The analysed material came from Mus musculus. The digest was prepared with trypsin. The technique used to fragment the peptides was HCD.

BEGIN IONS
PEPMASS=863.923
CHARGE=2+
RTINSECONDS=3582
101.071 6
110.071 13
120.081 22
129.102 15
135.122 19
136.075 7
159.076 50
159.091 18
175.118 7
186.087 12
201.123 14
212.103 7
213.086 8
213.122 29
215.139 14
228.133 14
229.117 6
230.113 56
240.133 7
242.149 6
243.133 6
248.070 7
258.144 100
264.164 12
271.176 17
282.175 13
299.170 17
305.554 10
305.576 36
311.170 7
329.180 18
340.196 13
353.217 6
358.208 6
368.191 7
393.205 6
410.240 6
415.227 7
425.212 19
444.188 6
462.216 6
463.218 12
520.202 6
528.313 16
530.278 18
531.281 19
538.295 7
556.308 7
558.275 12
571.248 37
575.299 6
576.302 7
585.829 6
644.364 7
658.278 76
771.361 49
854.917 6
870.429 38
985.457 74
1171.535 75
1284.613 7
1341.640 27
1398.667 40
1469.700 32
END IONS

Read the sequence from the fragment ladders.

The neutral mass calculated from the precursor m/z 863.923 and charge 2+ is 1725.831 Da.

y series read C-terminus first; origin at water plus a proton (19.018):
y ion 282.175: +263.157 = residues left unassigned
y ion 571.248: +289.073 = a gap, perhaps C(+57.02) + E
y ion 658.278: +87.030 = S
y ion 771.361: +113.083 = L/I
y ion 870.429: +99.068 = V
y ion 985.457: +115.028 = D
y ion 1171.535: +186.078 = W
y ion 1284.613: +113.078 = L/I
y ion 1341.640: +57.027 = G
y ion 1398.667: +57.027 = G
y ion 1469.700: +71.033 = A
Spacing between the final y ion and MH+: 257.14 = a gap, perhaps E + K, or R + T

Take a proton (1.007) as the start and read the b series from the N-terminus:
b2 159.076: +158.069 = a gap, perhaps A + S, or G + T
b3 258.144: +99.068 = V
b4 329.180: +71.036 = A
b ion 556.308: +227.128 = a gap, perhaps A + R, or L/I + N, or Q + V

Combined: [gap 158.069]VAGGLWDVLS[gap 289.073][gap 263.157]. These steps give only the mass of each gap. I and L are not distinguished.

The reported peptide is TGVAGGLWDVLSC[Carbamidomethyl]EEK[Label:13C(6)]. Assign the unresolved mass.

158.069 = TG (calculated 158.069)
289.073 = C[Carbamidomethyl]E (calculated 289.073)
263.157 = EK[Label:13C(6)] (calculated 263.158)
The whole peptide comes to 1725.834 Da, against 1725.831 measured.

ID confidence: 0.99
Explained peaks: y2 at 282.175, y4 at 571.248, y5 at 658.278, y6 at 771.361, y7 at 870.429, y8 at 985.457, y9 at 1171.535, y10 at 1284.613, y11 at 1341.640, y12 at 1398.667, y13 at 1469.700, b2 at 159.076, b3 at 258.144, b4 at 329.180, b7 at 556.308, y1-H2O at 135.122, y2-H2O at 264.164, y3-H2O at 393.205, b3-H2O at 240.133, b4-H2O at 311.170, b5-H2O at 368.191, b6-H2O at 425.212, b7-H2O at 538.295, a7 at 528.313, precursor-H2O++ at 854.917, AGG internal at 186.087, LS internal at 201.123, GVA internal at 228.133, SC[Carbamidomethyl] internal at 248.070, AGGL internal at 299.170, imm(W) at 159.091